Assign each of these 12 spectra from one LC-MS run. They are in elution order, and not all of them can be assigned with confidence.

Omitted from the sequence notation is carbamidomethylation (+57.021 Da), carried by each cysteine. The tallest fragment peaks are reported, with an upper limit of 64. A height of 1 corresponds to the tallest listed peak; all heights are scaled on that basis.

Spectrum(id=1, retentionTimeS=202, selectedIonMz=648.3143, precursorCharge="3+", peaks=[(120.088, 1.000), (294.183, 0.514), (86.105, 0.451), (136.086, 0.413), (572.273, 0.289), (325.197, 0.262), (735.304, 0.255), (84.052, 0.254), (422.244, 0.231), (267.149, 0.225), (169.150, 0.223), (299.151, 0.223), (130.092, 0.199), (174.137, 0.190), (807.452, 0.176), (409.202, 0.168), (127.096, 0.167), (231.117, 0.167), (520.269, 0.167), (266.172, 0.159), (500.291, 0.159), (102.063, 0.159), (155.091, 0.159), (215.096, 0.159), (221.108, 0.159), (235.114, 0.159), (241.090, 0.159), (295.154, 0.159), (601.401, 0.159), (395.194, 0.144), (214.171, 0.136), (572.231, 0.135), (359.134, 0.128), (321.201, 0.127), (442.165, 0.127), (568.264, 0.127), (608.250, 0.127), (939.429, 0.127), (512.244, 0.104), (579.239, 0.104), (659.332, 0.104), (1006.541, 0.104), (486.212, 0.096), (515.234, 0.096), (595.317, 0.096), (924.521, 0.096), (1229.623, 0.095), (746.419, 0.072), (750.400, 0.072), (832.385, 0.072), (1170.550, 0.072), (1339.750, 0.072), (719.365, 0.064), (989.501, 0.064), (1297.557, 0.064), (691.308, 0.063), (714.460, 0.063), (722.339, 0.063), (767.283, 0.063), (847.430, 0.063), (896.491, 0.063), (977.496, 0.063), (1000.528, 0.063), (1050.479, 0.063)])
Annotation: 267.149 (a2); 294.183 (y2); 409.202 (y3); 572.273 (y4); 746.419 (b7); 939.429 (y7)
Matches:
#1 FFVGPVVEEGFYYDFK (good, 90%)
Calculated mass: 1941.9189 Da

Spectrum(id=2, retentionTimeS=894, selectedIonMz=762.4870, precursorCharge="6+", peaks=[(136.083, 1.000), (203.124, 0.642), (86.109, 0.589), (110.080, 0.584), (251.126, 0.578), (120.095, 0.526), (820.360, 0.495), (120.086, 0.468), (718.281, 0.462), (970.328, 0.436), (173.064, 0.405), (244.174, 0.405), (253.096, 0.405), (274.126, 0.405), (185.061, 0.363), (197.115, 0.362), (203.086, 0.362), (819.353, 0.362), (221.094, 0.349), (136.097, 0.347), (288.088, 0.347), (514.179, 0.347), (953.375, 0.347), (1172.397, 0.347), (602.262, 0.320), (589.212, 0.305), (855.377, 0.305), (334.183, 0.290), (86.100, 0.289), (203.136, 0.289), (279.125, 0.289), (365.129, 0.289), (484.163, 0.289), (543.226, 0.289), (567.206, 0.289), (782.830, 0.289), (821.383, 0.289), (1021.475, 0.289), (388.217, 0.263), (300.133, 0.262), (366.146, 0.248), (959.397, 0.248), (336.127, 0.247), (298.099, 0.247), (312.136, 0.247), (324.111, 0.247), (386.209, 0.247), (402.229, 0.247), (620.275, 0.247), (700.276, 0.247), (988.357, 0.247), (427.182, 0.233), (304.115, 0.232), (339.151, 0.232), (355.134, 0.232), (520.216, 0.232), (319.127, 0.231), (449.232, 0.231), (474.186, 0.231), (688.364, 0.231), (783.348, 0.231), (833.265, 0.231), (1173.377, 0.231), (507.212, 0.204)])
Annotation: -
Matches: not identified

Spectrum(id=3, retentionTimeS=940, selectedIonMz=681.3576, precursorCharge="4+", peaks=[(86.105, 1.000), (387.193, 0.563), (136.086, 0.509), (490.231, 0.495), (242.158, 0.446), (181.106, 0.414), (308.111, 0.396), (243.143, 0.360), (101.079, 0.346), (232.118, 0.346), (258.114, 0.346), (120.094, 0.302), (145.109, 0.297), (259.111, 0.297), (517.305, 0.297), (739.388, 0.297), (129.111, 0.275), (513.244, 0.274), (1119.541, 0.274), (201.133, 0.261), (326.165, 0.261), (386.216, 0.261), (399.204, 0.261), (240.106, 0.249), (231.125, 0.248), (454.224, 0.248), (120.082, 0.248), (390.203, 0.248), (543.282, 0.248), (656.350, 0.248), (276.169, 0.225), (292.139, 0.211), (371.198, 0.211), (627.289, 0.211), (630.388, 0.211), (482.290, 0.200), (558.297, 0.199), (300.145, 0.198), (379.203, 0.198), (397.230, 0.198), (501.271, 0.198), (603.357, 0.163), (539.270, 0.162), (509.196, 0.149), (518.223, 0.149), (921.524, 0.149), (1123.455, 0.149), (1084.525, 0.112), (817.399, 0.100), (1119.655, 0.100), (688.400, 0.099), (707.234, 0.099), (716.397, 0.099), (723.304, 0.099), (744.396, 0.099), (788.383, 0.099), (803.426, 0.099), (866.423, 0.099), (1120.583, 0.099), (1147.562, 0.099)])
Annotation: 120.082 (imm. F); 387.193 (y3-NH3); 517.305 (y4); 543.282 (b5); 630.388 (y5); 656.350 (b6); 739.388 (b7-H2O)
Matches:
#1 TALQELTQAQFCVIPTYQLLQEK (tentative, 60%)
#2 something else (tentative, 40%)

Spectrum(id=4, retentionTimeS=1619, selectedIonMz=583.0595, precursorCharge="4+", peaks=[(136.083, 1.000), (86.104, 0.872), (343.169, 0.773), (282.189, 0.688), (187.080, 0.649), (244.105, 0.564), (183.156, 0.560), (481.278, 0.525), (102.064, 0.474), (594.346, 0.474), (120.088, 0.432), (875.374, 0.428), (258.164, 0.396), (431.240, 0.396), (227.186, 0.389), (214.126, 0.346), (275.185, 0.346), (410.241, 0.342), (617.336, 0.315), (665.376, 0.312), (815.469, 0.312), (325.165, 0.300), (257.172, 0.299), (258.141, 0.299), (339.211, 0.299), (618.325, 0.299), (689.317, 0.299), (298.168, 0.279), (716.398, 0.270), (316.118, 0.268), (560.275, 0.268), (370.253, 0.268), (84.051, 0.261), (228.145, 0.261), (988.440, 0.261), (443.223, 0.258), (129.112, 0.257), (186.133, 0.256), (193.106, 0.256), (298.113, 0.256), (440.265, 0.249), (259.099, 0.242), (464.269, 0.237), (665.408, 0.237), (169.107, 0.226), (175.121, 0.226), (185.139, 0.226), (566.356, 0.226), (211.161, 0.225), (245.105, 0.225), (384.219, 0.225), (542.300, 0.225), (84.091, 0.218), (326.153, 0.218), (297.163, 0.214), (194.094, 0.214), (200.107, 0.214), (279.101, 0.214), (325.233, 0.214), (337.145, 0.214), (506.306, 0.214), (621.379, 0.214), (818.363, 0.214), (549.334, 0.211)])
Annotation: 129.112 (imm. R); 175.121 (y1); 228.145 (y2-H2O); 343.169 (y3-NH3); 431.240 (y4); 560.275 (y5); 689.317 (y6); 818.363 (y7); 875.374 (y8)
Matches:
#1 IILNVNFIGEEVLGEEEANAR (good, 90%)
Calculated mass: 2328.1961 Da

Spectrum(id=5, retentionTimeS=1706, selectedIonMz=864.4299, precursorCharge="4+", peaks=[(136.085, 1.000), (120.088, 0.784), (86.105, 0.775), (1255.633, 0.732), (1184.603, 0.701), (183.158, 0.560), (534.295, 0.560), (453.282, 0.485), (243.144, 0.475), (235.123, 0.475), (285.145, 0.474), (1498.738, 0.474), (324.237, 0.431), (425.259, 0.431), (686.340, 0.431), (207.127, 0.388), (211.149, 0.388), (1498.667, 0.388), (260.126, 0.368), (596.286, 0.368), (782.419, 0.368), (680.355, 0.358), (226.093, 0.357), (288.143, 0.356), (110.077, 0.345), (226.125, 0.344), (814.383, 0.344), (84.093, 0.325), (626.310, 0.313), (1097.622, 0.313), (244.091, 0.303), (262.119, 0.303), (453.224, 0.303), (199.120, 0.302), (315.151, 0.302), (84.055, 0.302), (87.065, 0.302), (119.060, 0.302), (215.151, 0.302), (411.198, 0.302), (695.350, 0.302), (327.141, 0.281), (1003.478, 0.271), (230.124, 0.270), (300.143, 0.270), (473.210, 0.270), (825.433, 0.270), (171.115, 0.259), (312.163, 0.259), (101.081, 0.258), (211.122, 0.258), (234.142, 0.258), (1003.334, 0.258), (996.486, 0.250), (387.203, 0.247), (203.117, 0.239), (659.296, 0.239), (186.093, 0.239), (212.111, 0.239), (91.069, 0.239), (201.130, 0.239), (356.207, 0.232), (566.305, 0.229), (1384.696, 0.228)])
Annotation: 288.143 (b3-H2O); 425.259 (y3); 453.224 (b4); 534.295 (y9++); 566.305 (b5); 659.296 (b11-NH3++); 695.350 (b6); 1384.696 (y12); 1498.738 (y13)
Matches:
#1 APHFLESFQNYAPLLEVNETSGLLQCAHLR (good, 90%)
Calculated mass: 3453.7140 Da

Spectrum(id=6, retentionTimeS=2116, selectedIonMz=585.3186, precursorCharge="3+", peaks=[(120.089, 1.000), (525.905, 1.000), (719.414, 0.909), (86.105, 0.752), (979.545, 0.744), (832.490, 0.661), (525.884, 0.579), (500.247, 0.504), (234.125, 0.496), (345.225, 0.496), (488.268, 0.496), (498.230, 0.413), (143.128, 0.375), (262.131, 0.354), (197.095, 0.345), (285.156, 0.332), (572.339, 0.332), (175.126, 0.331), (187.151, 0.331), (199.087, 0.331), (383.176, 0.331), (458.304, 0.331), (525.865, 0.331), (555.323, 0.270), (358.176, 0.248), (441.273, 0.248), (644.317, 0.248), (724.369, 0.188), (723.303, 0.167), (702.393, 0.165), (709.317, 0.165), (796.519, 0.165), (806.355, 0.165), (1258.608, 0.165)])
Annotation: 197.095 (b2-NH3); 285.156 (int NLG); 345.225 (y3); 441.273 (y4-NH3); 458.304 (y4); 500.247 (b5); 555.323 (y5-NH3); 572.339 (y5); 702.393 (y6-NH3); 719.414 (y6); 832.490 (y7)
Matches:
#1 VNTANFQFLFNLGLR (tentative, 55%)
#2 VNATNFQFLFNLGLR (speculative, 35%)
Another sequence also explains some of the peaks.

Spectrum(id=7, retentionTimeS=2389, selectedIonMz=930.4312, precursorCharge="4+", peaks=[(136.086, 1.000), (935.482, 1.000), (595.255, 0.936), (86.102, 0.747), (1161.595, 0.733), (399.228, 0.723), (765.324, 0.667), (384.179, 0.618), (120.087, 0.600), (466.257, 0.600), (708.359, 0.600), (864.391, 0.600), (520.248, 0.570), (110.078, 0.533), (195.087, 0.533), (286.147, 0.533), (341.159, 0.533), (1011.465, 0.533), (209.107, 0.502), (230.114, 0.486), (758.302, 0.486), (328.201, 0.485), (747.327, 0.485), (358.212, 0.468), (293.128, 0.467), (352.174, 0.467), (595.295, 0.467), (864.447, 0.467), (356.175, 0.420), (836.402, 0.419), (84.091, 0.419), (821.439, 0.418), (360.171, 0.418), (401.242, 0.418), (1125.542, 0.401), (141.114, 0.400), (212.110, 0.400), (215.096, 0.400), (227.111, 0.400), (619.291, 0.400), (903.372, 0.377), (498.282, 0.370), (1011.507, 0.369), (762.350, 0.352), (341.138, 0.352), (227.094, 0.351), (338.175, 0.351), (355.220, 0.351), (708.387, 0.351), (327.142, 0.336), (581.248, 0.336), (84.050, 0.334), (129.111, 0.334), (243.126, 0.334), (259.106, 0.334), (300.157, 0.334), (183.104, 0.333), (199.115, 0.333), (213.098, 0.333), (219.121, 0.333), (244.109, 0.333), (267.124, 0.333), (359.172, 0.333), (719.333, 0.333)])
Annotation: 129.111 (imm. R); 595.295 (y4); 619.291 (b6-NH3); 708.359 (y5); 821.439 (y6); 935.482 (y7); 1011.465 (y17-H2O++); 1011.507 (b9); 1161.595 (y9)
Matches:
#1 IGVHDNEVFQTLYYEAMM(ox)TGQNPENLIEQYR (speculative, 30%)
#2 IGVHDNEVFQTLYYEAM(ox)MTGQNPENLIEQYR (speculative, 30%)
#3 something else (tentative, 40%)
Positional isomers that this scan does not fully resolve.

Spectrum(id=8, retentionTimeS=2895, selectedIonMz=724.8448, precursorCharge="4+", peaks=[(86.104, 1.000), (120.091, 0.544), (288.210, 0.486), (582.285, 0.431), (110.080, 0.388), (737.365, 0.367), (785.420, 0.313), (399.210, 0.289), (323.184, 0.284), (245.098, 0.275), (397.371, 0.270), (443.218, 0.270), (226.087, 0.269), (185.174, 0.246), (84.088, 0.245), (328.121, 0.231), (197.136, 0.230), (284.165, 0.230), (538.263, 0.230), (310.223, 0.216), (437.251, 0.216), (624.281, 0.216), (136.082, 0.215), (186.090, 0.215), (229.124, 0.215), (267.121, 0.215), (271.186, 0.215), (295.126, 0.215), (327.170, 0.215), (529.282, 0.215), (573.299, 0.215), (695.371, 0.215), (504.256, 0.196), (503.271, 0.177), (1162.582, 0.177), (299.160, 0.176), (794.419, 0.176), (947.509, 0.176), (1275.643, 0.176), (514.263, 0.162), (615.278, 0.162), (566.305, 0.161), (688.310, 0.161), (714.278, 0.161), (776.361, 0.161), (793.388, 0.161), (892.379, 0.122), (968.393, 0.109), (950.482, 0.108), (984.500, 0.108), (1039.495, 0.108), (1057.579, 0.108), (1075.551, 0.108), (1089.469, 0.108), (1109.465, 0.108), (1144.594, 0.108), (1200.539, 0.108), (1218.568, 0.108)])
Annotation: -
Matches: no peptide assigned

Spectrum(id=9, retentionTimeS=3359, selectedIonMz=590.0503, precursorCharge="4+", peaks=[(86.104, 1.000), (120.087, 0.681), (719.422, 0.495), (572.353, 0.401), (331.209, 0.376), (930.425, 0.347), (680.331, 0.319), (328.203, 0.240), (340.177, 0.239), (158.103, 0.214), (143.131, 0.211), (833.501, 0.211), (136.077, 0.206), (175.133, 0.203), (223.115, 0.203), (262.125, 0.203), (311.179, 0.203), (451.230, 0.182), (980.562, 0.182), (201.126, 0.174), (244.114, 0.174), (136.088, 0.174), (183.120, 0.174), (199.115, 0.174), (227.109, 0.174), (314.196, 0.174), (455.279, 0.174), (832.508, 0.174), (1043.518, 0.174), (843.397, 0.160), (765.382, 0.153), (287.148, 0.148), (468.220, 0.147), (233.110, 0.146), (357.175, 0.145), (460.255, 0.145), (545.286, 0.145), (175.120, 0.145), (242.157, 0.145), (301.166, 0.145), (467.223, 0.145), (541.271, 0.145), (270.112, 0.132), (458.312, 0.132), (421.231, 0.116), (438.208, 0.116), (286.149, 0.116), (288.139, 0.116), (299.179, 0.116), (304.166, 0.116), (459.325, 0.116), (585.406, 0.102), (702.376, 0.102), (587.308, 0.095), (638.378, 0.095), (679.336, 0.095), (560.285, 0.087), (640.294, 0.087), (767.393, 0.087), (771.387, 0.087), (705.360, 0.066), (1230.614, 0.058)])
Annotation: 136.077 (imm. Y); 175.120 (y1); 331.209 (y3); 460.255 (y4); 679.336 (y12++); 680.331 (y6); 843.397 (y7); 930.425 (y8); 1043.518 (y9)
Matches:
#1 EMLQGLASGIQSVISYGYEGVR (good, 90%)
Calculated mass: 2356.1733 Da

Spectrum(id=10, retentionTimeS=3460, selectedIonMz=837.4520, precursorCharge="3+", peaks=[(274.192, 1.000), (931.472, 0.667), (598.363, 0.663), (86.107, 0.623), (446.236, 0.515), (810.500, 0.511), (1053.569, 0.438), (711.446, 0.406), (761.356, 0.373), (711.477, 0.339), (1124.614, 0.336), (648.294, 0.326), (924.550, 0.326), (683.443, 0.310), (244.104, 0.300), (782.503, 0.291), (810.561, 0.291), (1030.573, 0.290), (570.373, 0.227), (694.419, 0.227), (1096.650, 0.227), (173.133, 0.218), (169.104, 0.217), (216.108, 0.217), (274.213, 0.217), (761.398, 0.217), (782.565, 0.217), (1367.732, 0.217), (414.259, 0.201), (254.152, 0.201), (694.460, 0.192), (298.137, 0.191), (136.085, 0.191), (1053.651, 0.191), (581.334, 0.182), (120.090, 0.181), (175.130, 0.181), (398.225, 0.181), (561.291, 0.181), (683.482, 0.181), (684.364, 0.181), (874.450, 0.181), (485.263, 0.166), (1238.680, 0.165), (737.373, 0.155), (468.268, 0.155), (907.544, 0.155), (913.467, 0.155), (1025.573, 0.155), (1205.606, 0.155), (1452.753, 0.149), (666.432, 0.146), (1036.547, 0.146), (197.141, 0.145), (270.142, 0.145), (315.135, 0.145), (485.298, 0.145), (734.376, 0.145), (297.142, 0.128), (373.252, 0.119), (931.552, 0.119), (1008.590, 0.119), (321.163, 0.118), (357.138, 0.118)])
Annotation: 274.192 (y2); 446.236 (y4); 570.373 (a6); 581.334 (b6-NH3); 598.363 (b6); 648.294 (y6); 684.364 (b13++); 694.419 (b7-NH3); 711.446 (b7); 874.450 (y8); 907.544 (b9-NH3); 913.467 (y9-H2O); 924.550 (b9); 931.472 (y9); 1030.573 (y10); 1238.680 (b12); 1367.732 (b13)
Matches:
#1 RLGSAILVNEANELVGILSDGDVR (good, 90%)
Calculated mass: 2509.3500 Da

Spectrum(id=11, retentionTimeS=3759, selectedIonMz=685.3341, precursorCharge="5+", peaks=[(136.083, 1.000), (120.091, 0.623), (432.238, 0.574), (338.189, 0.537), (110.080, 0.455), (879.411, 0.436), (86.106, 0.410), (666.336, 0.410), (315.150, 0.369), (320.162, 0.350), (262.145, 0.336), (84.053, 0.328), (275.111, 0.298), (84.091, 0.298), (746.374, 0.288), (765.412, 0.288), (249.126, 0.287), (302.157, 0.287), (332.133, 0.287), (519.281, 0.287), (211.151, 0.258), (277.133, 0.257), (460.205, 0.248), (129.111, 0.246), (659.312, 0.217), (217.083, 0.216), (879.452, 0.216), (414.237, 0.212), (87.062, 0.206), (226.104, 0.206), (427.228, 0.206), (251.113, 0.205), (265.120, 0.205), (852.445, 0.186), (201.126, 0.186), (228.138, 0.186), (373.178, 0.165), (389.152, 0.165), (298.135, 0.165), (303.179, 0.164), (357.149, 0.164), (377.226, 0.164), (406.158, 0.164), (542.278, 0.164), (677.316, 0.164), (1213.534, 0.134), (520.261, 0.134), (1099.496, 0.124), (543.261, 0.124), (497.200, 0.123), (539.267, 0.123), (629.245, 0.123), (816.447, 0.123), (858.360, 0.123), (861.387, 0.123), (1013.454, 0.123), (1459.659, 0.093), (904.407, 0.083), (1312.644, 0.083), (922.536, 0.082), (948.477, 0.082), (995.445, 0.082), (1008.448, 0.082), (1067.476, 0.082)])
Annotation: 201.126 (b2); 262.145 (y2); 414.237 (y4-H2O); 432.238 (y4); 497.200 (int FEYG); 519.281 (y5); 666.336 (y6); 746.374 (b7-H2O); 765.412 (y7); 852.445 (y8); 861.387 (b8-H2O); 879.411 (b8); 948.477 (y9-NH3); 1099.496 (b10); 1213.534 (b11); 1459.659 (b13)
Matches:
#1 VTHPISEDYGNVFEYGMIYQNLSVFSGLDK (good, 90%)
Calculated mass: 3421.6177 Da

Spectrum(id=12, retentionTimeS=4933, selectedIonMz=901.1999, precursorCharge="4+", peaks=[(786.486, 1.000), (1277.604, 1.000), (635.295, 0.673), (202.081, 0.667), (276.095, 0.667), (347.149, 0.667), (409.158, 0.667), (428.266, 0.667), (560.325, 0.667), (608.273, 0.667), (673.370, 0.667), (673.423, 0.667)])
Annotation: 560.325 (y6); 786.486 (y8); 1277.604 (b12)
Matches:
#1 NMPQNSHAIGNIIGGFM(ox)QANYNILSNLIVGAGTR (tentative, 55%)
#2 something else (tentative, 45%)

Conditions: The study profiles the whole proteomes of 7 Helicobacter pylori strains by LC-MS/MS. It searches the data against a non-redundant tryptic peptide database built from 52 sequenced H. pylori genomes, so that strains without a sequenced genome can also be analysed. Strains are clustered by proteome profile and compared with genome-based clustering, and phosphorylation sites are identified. The peptides result from digestion with trypsin.